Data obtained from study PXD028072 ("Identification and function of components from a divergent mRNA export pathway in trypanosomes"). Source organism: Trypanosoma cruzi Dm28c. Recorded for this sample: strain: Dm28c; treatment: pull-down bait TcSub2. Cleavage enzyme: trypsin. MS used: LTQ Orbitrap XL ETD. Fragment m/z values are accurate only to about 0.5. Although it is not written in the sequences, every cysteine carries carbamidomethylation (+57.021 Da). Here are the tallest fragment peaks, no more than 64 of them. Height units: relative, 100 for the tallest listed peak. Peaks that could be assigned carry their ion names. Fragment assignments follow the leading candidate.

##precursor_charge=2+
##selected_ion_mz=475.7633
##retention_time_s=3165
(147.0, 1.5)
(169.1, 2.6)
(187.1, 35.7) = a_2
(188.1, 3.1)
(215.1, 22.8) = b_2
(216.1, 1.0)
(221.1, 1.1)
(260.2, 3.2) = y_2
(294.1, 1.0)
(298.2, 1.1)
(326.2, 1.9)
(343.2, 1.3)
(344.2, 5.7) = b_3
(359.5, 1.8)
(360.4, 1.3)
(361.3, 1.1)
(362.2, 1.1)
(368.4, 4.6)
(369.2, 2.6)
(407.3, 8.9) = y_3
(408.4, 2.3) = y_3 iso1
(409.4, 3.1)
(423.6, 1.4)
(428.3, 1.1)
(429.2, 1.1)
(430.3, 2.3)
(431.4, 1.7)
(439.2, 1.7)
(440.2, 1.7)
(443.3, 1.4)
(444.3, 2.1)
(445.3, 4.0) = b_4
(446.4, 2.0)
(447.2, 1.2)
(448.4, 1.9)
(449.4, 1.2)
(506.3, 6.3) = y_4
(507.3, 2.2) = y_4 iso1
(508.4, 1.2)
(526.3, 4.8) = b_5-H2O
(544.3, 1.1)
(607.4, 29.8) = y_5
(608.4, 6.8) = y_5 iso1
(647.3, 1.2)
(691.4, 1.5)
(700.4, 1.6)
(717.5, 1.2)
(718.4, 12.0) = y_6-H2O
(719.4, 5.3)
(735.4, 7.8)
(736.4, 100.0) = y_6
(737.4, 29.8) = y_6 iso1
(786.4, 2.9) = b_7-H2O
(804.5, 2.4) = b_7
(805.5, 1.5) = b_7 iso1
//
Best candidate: DVQ[Deamidated]TVFLK, probability 98%
Modified residues: deamidation on Q3; Monoisotopic mass: 949.5120 Da; Intensity explained: 80%; Cleavages seen: 6 of 7; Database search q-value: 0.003; Protein: RNA helicase (TCDM_04204, V5B1V6); Protein's organism: Trypanosoma cruzi; Order not fixed by the main ion series: D1-V2